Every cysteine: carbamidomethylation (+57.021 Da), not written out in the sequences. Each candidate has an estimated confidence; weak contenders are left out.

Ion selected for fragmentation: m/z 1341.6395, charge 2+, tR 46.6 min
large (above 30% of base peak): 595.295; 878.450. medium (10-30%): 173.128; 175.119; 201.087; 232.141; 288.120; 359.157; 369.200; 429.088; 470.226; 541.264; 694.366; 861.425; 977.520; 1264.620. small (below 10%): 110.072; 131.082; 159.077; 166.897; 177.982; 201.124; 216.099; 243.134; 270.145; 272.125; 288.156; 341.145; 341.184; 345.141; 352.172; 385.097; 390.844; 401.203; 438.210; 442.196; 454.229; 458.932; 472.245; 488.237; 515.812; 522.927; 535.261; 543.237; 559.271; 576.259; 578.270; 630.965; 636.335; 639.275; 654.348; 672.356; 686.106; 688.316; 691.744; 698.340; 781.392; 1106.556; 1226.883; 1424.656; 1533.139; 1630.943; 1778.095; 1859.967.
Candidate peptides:
1. TVSAEALESQELCGTEVPSVPEHGR - very high, 99%
Modified residues: only the fixed ones
Elemental formula: C111H180N32O43S
Calculated monoisotopic mass: 2681.2603 Da
Precursor error: +1.6 ppm
Bonds covered: 16 of 24
Protein match: Alpha-2-macroglobulin (A2M, P01023)
Protein's organism: Homo sapiens
Observed mass: 2681.264 Da
Annotation:
- y8, 878.45
- y5, 595.30
- y3, 369.20
- a2, 173.13
- y9, 977.52
- b6-H2O, 541.26
- y2, 232.14
- internal SAEA, 359.16
- y8-NH3, 861.43
- internal AE, 201.09
- b5-H2O, 470.23
- internal SAE, 288.12
- y12, 1264.62
- y1, 175.12
- y6, 694.37
- b4-H2O, 341.18
- b2, 201.12
- internal SA, 159.08
- b3, 288.16
- y5-NH3, 578.27
- b7, 672.36
- b6, 559.27
- b5, 488.24
- y7, 781.39
- internal SA-CO, 131.08
- imm H, 110.07
- b3-H2O, 270.15
- y13, 1424.66
- internal AEA, 272.13
- y10, 1106.56
- b7-H2O, 654.35
- y3-NH3, 352.17
- internal SQ, 216.10
- internal ESQ, 345.14
- internal ALES, 401.20
- internal LE, 243.13

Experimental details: Origin (species): Homo sapiens. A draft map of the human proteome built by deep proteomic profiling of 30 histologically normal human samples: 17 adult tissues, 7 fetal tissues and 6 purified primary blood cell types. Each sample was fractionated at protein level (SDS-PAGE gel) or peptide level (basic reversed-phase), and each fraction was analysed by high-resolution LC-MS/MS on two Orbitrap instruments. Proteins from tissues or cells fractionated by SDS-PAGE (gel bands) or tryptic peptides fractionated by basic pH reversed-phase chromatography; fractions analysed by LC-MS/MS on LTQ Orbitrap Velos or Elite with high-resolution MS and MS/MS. Recorded for this sample: clinical group: histologically normal; time: adult; material: monocytes; extract: SDS-PAGE gel protein fractionation; method: gel fractionation, LTQ Orbitrap Velos; fraction: 16. Fragment ions were generated by HCD.